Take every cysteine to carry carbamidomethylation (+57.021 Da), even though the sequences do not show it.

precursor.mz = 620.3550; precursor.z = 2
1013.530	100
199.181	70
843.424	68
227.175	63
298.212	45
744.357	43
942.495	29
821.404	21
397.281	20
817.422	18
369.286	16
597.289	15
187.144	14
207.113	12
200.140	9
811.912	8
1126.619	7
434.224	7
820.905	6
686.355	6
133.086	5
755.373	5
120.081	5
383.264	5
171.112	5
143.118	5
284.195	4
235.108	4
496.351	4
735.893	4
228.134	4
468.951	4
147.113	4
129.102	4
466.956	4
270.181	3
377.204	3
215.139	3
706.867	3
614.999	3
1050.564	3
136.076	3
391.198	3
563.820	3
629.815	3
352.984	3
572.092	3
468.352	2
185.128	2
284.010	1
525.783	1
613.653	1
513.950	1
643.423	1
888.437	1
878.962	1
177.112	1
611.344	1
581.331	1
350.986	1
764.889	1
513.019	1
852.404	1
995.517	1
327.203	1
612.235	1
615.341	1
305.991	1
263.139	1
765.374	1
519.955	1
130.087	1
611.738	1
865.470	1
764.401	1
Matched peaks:
* 1013.530 = y(9)
* 199.181 = a(2)
* 843.424 = y(7)
* 227.175 = b(2)
* 298.212 = b(3)
* 744.357 = y(6)
* 942.495 = y(8)
* 397.281 = b(4)
* 369.286 = a(4)
* 597.289 = y(5)
* 1126.619 = y(10)
* 434.224 = y(4)
* 120.081 = imm F
* 383.264 = internal LAVV
* 171.112 = internal AV
* 143.118 = internal AV-CO
* 284.195 = internal LAV
* 496.351 = b(5)
* 147.113 = y(1)
* 129.102 = y(1)-H2O
* 270.181 = internal AVV
* 377.204 = y(3)
* 136.076 = imm Y
* 468.352 = a(5)
* 185.128 = internal LA
* 643.423 = b(6)
* 611.344 = p-H2O²⁺
* 995.517 = y(9)-H2O
* 130.087 = y(1)-NH3
Peptide call: LLAVVFYGTEK
Chance of being right: 99%
Alternatives: none found
Formula: C60H94N12O16
Calculated mass: 1238.6911 Da
Error: +3.5 ppm
Intensity explained: 75%
Bond coverage: 9 of 10
Protein: X-ray repair cross-complementing protein 6 (XRCC6, P12956)
Protein's organism: Homo sapiens
Residues whose order the peaks leave open: T9-E10

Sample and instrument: The sample material stems from Homo sapiens. The data were collected using HCD fragmentation.